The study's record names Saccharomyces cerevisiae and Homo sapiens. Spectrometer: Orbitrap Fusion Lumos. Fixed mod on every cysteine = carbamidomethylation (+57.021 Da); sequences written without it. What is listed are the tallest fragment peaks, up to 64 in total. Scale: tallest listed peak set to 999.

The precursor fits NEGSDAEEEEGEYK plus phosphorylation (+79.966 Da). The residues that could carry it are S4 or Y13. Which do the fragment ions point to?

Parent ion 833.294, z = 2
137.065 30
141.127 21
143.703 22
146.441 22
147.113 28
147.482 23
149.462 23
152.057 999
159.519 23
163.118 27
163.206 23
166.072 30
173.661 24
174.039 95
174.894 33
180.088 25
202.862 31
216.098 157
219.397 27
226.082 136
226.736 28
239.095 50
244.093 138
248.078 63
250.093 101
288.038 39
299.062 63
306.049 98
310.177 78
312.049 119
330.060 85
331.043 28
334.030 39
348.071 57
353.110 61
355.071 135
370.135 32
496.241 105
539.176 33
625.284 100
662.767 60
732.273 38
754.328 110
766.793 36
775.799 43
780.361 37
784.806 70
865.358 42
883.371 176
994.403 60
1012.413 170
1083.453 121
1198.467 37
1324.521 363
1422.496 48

The site that agrees with y7 at 883.371, y8 at 1012.413 and y9 at 1083.453 is S4 and not Y13. The modification resides on S4; written in full, NEGS[Phospho]DAEEEEGEYK.

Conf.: 0.99
Identified fragments:
147.11  y1
310.18  y2
496.24  y4
625.28  y5
754.33  y6
883.37  y7
1012.41  y8
1083.45  y9
1198.47  y10
1422.50  y12
244.09  b2
865.36  y7-H2O
994.40  y8-H2O
1324.52  y12-H3PO4
662.77  y12-H3PO4++
226.08  b2-H2O
370.14  b4-H3PO4
216.10  a2